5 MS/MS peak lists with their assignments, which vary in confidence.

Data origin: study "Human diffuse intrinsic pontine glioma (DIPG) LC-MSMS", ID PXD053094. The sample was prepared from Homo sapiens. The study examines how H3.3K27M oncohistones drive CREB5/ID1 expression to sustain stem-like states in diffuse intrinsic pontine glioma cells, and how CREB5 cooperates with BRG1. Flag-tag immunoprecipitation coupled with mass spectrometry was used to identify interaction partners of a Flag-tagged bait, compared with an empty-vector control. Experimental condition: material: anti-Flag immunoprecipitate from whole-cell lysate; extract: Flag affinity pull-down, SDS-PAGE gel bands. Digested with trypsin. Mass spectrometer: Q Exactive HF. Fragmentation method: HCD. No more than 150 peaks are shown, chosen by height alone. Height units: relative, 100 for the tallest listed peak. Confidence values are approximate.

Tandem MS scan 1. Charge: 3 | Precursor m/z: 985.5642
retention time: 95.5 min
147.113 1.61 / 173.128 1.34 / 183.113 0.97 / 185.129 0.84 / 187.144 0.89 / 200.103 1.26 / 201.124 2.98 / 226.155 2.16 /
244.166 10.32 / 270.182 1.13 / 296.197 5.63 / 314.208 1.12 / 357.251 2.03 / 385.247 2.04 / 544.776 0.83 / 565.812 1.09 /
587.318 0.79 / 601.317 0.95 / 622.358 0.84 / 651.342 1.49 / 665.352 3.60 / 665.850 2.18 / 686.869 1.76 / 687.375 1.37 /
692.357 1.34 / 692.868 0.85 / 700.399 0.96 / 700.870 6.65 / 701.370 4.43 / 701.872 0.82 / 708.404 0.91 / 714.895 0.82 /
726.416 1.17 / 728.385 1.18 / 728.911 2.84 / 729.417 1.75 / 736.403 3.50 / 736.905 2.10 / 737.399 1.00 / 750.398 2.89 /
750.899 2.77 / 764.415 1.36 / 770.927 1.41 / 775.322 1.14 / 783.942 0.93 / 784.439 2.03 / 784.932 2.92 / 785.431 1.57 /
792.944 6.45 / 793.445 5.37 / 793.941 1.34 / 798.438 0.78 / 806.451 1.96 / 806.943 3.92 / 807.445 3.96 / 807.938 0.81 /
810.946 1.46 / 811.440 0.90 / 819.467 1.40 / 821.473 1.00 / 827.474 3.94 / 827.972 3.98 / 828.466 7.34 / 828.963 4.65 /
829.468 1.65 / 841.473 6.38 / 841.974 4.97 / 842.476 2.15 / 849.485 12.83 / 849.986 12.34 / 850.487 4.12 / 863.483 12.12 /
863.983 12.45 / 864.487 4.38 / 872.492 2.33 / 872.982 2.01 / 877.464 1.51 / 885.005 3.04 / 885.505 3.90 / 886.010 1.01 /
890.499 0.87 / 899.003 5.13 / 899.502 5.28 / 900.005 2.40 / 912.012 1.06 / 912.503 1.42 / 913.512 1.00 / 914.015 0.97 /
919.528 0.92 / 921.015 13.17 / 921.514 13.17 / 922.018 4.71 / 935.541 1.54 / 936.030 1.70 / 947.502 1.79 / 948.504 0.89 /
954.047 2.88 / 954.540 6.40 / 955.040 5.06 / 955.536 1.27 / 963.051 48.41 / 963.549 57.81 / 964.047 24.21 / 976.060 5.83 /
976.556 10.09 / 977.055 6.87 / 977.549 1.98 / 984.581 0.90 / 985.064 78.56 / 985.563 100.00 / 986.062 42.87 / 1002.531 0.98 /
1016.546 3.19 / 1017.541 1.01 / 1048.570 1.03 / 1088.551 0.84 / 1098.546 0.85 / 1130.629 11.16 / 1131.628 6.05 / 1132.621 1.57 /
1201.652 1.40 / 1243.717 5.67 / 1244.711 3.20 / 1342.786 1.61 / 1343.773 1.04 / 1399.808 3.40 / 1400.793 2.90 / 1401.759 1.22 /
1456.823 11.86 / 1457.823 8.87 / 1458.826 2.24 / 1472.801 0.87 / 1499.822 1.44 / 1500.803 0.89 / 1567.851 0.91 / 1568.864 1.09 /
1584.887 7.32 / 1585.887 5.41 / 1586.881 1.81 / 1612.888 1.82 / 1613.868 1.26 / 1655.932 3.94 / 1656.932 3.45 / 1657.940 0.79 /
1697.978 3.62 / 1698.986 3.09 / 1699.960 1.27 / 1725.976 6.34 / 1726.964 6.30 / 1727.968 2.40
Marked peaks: 147.113 -> y1, 1002.531 -> y8, 700.870 -> y11++, 1499.822 -> y12, 750.398 -> y12++, 1612.888 -> y13, 806.943 -> y13++, 1725.976 -> y14, 863.483 -> y14++, 185.129 -> b2, 385.247 -> b4, 1342.786 -> b12, 692.357 -> y11-NH3++, 798.438 -> y13-NH3++, 357.251 -> a4, 985.563 -> precursor+++, 701.370 -> y11++ 13C, 701.872 -> y11++ 13C2, 750.899 -> y12++ 13C, 807.445 -> y13++ 13C, 863.983 -> y14++ 13C, 864.487 -> y14++ 13C2
Candidate sequences:
1. ALVTQLTLFNQILVELRDDIR(+14.02)DQVK [very low]
2. ALVTQLTLFNQILVELRDDIRD(+14.02)QVK [very low]
3. ALVTQLTLFNQILVELRDD(+14.02)IRDQVK [very low]
4. ALVTQLTLFNQILVELRD(+14.02)DIRDQVK [very low]
Positional isomers that this scan does not fully resolve.

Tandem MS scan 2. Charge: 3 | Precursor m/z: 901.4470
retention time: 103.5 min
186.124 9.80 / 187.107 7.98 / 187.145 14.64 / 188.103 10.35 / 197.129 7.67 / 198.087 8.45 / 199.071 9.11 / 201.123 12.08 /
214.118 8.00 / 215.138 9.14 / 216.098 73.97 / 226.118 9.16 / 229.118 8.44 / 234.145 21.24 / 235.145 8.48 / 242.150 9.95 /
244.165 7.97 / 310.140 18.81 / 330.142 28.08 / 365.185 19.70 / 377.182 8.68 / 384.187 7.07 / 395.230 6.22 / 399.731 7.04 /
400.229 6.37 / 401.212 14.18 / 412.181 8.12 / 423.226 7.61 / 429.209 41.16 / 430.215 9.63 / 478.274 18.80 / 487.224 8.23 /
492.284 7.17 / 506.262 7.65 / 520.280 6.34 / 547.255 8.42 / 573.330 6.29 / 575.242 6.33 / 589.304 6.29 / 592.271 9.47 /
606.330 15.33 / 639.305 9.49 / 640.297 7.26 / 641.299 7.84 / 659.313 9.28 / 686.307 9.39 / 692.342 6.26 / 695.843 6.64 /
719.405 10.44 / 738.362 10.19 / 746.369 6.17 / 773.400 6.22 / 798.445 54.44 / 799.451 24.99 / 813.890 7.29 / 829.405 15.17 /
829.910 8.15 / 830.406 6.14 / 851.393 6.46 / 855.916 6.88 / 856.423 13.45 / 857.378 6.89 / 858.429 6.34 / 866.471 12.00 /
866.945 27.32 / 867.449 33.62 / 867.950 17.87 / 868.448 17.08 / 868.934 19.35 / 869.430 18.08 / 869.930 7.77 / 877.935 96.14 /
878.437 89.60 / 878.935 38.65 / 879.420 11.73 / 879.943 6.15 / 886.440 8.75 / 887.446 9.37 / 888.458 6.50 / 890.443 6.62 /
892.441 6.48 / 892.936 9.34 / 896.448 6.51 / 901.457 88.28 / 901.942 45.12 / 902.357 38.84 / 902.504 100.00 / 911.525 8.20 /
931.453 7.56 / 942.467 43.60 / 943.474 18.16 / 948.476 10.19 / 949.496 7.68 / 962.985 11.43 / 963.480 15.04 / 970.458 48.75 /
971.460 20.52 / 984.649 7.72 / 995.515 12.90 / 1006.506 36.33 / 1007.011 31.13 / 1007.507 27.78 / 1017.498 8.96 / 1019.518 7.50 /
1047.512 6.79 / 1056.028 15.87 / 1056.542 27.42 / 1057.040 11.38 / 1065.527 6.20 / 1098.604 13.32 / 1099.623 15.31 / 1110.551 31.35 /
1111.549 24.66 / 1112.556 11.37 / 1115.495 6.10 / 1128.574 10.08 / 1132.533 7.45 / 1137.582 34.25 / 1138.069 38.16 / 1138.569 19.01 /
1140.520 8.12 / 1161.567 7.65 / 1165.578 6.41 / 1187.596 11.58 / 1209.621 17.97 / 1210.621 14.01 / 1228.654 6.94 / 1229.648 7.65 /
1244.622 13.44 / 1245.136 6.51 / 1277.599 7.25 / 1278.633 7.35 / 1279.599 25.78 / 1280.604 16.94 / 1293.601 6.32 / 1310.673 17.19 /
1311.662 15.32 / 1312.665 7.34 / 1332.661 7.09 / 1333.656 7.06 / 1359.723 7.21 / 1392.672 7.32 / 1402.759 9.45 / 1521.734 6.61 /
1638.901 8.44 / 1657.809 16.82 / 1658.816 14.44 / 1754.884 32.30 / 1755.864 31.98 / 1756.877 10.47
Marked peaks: 234.145 -> y2, 365.185 -> y3, 478.274 -> y4, 606.330 -> y5, 719.405 -> y6, 866.471 -> y7, 995.515 -> y8, 1110.551 -> y9, 1209.621 -> y10, 1310.673 -> y11, 1657.809 -> y14, 829.405 -> y14++, 1754.884 -> y15, 877.935 -> y15++, 962.985 -> y17++, 1006.506 -> y18++, 1056.028 -> y19++, 1137.582 -> y20++, 216.098 -> b2, 330.142 -> b3, 429.209 -> b4, 592.271 -> b5, 948.476 -> b9, 1279.599 -> b12, 1392.672 -> b13, 589.304 -> y5-NH3, 547.255 -> y9-NH3++, 868.934 -> y15-H2O++, 1047.512 -> y19-NH3++, 1128.574 -> y20-H2O++, 198.087 -> b2-H2O, 199.071 -> b2-NH3, 412.181 -> b4-NH3, 575.242 -> b5-NH3, 931.453 -> b9-NH3, 188.103 -> a2, 401.212 -> a4, 901.457 -> precursor+++, 186.124 -> internal NV-CO, 187.107 -> internal VS, 187.145 -> internal IT-CO, 197.129 -> internal IT-H2O, 201.123 -> internal TV, 214.118 -> internal NV, 215.138 -> internal IT, 242.150 -> internal IQ, 377.182 -> internal NVY, 430.215 -> b4 13C, 829.910 -> y14++ 13C, 830.406 -> y14++ 13C2, 869.430 -> y15-H2O++ 13C, 869.930 -> y15-H2O++ 13C2, 878.437 -> y15++ 13C, 878.935 -> y15++ 13C2, 963.480 -> y17++ 13C, 1007.011 -> y18++ 13C, 1007.507 -> y18++ 13C2, 1111.549 -> y9 13C, 1112.556 -> y9 13C2, 1210.621 -> y10 13C, 1280.604 -> b12 13C, 1658.816 -> y14 13C
Candidate sequences:
1. NTNVYVSGLPPDITVDEFIQLMSK with a sodium ion in place of a proton (+21.982 Da) (unlocalised) [high]

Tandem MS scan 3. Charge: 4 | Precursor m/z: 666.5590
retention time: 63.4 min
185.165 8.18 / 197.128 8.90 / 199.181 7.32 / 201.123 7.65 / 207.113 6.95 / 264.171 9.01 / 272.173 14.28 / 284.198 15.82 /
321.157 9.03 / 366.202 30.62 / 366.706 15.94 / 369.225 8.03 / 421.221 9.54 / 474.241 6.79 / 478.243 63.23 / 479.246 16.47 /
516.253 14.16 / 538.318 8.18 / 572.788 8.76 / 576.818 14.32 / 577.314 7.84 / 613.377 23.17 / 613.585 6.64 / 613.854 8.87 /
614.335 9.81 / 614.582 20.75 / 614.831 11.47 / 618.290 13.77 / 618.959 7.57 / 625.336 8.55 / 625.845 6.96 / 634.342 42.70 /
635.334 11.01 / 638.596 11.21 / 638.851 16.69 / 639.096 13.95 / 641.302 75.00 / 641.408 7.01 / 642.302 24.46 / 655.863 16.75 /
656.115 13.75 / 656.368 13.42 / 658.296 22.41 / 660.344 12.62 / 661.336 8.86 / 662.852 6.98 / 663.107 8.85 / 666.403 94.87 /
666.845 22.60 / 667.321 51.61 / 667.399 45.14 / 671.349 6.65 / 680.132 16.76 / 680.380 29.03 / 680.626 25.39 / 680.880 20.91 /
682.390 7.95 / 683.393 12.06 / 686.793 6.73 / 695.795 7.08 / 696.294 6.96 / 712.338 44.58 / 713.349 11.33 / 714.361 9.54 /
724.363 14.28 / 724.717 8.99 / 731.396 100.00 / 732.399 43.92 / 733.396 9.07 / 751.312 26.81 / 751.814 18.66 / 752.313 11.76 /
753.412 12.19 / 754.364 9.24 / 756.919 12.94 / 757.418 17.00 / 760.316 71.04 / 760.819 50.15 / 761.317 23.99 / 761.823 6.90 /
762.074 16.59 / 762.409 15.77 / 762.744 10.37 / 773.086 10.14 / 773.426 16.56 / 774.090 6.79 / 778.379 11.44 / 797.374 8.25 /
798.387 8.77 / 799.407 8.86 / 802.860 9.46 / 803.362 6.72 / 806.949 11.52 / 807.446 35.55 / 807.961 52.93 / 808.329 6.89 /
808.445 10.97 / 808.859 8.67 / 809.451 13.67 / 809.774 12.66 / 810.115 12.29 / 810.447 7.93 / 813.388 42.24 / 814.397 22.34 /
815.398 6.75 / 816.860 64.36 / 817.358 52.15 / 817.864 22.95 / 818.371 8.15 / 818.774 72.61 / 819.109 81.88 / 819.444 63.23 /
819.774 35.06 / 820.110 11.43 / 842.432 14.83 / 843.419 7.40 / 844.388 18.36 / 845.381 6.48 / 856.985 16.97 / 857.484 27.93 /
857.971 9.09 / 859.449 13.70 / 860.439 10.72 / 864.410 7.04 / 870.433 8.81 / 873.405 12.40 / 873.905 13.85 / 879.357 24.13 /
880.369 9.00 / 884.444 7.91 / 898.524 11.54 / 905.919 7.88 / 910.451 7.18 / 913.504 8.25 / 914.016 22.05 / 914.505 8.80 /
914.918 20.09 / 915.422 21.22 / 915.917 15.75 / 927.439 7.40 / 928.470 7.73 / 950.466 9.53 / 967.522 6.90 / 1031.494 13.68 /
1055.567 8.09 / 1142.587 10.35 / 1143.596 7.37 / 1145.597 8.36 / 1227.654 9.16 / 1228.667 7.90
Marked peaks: 1031.494 -> y9, 516.253 -> y9++, 572.788 -> y10++, 844.388 -> y15++, 845.381 -> y22+++, 879.357 -> b7, 695.795 -> b12++, 760.316 -> b13++, 816.860 -> b14++, 873.405 -> b15++, 686.793 -> b12-H2O++, 751.312 -> b13-H2O++, 914.918 -> b16-H2O++, 696.294 -> b12++ 13C, 751.814 -> b13-H2O++ 13C, 752.313 -> b13-H2O++ 13C2, 760.819 -> b13++ 13C, 761.317 -> b13++ 13C2, 761.823 -> b13++ 13C3, 817.358 -> b14++ 13C, 817.864 -> b14++ 13C2, 818.371 -> b14++ 13C3, 873.905 -> b15++ 13C, 915.422 -> b16-H2O++ 13C, 915.917 -> b16-H2O++ 13C2
Candidate sequences:
1. EDEDPHRPPTSEELLTAYGYMRG [moderate]

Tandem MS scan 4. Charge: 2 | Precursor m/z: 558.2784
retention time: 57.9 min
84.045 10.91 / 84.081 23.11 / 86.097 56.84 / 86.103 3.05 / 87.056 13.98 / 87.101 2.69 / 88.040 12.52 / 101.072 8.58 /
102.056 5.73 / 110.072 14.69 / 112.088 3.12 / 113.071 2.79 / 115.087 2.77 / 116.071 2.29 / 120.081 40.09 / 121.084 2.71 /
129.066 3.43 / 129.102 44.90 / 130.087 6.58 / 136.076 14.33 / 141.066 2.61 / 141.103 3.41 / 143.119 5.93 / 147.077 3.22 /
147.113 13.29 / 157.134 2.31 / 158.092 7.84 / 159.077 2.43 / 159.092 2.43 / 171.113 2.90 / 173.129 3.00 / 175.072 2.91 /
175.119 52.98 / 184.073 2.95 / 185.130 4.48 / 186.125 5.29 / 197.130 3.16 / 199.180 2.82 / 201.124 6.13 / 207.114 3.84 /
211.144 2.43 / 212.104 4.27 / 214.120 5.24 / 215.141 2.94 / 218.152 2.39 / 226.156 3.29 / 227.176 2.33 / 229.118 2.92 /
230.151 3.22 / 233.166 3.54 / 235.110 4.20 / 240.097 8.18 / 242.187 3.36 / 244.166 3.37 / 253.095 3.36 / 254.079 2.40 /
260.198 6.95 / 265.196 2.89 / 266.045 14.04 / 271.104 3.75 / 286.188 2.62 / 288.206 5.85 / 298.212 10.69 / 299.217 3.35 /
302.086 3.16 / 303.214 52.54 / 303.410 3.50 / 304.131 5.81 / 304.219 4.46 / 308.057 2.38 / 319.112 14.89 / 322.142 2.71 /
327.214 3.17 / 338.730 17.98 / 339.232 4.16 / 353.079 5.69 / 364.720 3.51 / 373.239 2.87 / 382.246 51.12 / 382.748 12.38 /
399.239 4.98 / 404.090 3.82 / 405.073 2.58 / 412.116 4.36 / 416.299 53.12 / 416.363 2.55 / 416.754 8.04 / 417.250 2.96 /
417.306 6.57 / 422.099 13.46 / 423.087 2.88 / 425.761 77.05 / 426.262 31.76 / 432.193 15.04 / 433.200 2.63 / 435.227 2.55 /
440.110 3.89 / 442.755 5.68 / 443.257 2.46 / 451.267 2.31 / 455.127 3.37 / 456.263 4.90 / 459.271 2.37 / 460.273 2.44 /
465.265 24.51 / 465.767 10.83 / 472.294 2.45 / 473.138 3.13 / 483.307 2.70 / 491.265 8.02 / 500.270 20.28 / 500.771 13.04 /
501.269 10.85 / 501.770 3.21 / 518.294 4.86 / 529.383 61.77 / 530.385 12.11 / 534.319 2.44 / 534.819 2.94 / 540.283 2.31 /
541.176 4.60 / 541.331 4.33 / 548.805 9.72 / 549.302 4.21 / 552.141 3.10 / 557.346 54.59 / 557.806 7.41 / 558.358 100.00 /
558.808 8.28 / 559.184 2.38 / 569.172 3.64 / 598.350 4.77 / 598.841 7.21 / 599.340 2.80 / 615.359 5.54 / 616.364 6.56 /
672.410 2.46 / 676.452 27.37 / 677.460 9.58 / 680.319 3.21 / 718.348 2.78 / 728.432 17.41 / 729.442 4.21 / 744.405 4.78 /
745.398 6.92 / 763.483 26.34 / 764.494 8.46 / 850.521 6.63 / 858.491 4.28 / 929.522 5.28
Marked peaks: 175.119 -> y1, 303.214 -> y2, 416.299 -> y3, 529.383 -> y4, 265.196 -> y4++, 676.452 -> y5, 338.730 -> y5++, 763.483 -> y6, 382.246 -> y6++, 850.521 -> y7, 425.761 -> y7++, 266.045 -> b2, 353.079 -> b3, 440.110 -> b4, 158.092 -> y1-NH3, 286.188 -> y2-NH3, 373.239 -> y6-H2O++, 416.754 -> y7-H2O++, 417.250 -> y7-NH3++, 422.099 -> b4-H2O, 423.087 -> b4-NH3, 569.172 -> b5-H2O, 87.056 -> a1, 412.116 -> a4, 147.077 -> internal SS-CO, 175.072 -> internal SS, 199.180 -> internal LI-CO, 207.114 -> internal SF-CO, 227.176 -> internal LI, 235.110 -> internal SF, 242.187 -> internal IK, 304.131 -> internal SSF-H2O, 322.142 -> internal SSF, 435.227 -> internal SSFL, 473.138 -> internal C(+47.98)SSF, 84.081 -> immonium K-NH3, 86.097 -> immonium L/I, 112.088 -> immonium R-NH3, 120.081 -> immonium F, 87.101 -> immonium L/I 13C, 121.084 -> immonium F 13C, 304.219 -> y2 13C, 339.232 -> y5++ 13C, 382.748 -> y6++ 13C, 426.262 -> y7++ 13C, 530.385 -> y4 13C, 677.460 -> y5 13C
Candidate sequences:
1. NC(+47.98)SSFLIKR [high]

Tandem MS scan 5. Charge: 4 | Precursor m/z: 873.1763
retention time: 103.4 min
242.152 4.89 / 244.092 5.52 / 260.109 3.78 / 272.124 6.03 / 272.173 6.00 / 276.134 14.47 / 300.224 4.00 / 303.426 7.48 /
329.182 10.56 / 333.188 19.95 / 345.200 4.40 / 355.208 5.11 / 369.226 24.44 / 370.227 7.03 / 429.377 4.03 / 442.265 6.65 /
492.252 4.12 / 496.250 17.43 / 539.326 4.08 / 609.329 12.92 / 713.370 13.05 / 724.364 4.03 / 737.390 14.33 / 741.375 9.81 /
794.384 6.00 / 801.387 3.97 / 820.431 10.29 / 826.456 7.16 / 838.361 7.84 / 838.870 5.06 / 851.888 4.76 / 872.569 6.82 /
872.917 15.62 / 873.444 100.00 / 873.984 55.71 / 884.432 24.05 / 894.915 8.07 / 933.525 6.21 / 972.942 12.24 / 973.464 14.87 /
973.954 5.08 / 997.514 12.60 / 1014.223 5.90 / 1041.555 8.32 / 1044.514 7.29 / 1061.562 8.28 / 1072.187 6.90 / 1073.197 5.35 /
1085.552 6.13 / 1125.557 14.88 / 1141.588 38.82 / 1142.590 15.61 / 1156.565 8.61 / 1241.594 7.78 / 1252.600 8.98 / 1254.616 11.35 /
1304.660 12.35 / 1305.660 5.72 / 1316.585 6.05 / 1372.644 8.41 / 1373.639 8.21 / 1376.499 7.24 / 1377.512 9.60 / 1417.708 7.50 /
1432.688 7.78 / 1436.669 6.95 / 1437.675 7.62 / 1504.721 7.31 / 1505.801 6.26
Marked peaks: 355.208 -> y3, 539.326 -> y5, 713.370 -> y6, 826.456 -> y7, 1041.555 -> y9, 1156.565 -> y10, 1432.688 -> y12, 1372.644 -> y24++, 1436.669 -> y26++, 1072.187 -> y30+++, 276.134 -> b2
Candidate sequences:
1. FQSAAIGALQEASEAYLVGLFEDTNLC(+71.04)AIHAK, carrying a potassium ion in place of a proton (+37.956 Da) at an undetermined site [low]